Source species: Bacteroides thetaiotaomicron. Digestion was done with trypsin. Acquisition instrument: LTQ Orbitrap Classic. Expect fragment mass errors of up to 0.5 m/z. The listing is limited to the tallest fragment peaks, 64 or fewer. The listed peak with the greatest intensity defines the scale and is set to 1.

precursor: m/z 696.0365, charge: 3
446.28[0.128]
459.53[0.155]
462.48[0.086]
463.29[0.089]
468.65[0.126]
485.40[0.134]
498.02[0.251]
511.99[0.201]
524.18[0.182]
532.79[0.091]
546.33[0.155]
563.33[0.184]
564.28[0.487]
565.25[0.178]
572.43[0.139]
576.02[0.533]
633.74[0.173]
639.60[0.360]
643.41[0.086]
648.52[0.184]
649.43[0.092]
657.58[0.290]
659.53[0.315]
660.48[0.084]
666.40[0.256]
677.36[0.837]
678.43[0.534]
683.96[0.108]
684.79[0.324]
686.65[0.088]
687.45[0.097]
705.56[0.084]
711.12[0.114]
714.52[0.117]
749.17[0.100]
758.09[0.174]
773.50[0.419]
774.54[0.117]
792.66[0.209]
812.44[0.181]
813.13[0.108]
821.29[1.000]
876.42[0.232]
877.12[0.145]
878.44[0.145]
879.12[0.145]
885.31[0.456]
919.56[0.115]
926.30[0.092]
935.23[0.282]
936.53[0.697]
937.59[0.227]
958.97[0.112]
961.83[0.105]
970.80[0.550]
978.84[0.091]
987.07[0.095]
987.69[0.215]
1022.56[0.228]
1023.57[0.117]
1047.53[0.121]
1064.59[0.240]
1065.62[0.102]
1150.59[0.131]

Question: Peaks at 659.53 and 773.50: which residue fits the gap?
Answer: The two peaks differ by 113.97; this matches asparagine (N), residue mass 114.04.

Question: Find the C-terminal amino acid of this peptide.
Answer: Lysine, symbol K.

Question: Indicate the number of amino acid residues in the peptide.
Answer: A total of 18 residues.

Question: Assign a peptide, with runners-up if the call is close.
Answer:
1. LGFQGYKEVQYNSLQIAK | 99%

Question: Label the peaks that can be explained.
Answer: 446.28: b4, 462.48: b8^2, 511.99: b9^2, 532.79: y9^2, 572.43: y5, 576.02: b10^2, 639.60: y16^3, 657.58: b11^2, 659.53: y6, 660.48: y6 isotope, 666.40: b6, 705.56: b12-H2O^2, 711.12: y12^2, 714.52: b12^2, 758.09: b13^2, 773.50: y7, 774.54: y7 isotope, 792.66: y13^2, 821.29: y14^2, 878.44: b15^2, 885.31: y15^2, 919.56: y8-NH3, 935.23: b16^2, 936.53: y8, 937.59: y8 isotope, 970.80: b17^2, 987.07: y17^2, 1022.56: b9, 1023.57: b9 isotope, 1064.59: y9, 1065.62: y9 isotope, 1150.59: b10

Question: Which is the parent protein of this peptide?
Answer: Glutamate decarboxylase (KQP59_06505, A0AA46UEJ4), residues 332 to 349 (not unique: other genes encoding it, 5).

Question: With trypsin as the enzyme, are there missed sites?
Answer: 1, C-terminal to K7.

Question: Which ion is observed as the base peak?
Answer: mz=821.29; ion=y14^2; description=the last 14 residues (GYKEVQYNSLQIAK), charge 2+